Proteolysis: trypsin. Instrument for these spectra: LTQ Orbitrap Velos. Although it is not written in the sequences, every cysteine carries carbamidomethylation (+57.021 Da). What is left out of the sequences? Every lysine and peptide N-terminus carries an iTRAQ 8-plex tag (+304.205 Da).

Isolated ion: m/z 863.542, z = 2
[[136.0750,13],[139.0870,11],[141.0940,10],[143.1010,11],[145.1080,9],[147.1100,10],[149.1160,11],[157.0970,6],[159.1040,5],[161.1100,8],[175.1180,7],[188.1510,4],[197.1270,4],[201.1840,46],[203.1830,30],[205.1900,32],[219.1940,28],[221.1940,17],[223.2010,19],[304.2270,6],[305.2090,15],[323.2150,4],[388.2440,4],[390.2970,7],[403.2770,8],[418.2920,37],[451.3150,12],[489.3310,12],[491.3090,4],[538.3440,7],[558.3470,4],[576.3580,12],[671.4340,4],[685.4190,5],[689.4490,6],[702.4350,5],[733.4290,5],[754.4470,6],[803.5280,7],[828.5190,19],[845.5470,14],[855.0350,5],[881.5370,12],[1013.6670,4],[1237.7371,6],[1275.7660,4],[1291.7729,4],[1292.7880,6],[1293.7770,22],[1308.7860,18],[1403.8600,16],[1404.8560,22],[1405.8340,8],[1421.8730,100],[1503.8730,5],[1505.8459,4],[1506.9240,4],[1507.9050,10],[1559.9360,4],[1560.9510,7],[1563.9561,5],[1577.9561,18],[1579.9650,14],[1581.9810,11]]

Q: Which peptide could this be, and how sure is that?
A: IASLRPVFSK [firm, 99%]

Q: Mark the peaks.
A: {"tag ion": 305.2090, "a1": 390.2970, "b1": 418.2920, "y1": 451.3150, "b2": 489.3310, "y2": 538.3440, "b3-H2O": 558.3470, "b3": 576.3580, "b4-H2O": 671.4340, "y3": 685.4190, "b4": 689.4490, "b5-NH3": 828.5190, "b5": 845.5470, "precursor-NH3(2+)": 855.0350, "y5": 881.5370, "y8": 1237.7371, "b9": 1275.7660, "y9-NH3": 1291.7729, "y9": 1308.7860}

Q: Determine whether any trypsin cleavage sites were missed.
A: No missed sites.

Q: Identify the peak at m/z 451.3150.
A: The ion y1 accounts for m/z 451.3150: the last residue (K), charge 1+.

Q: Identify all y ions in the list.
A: y1, y2, y3, y5, y8 and y9.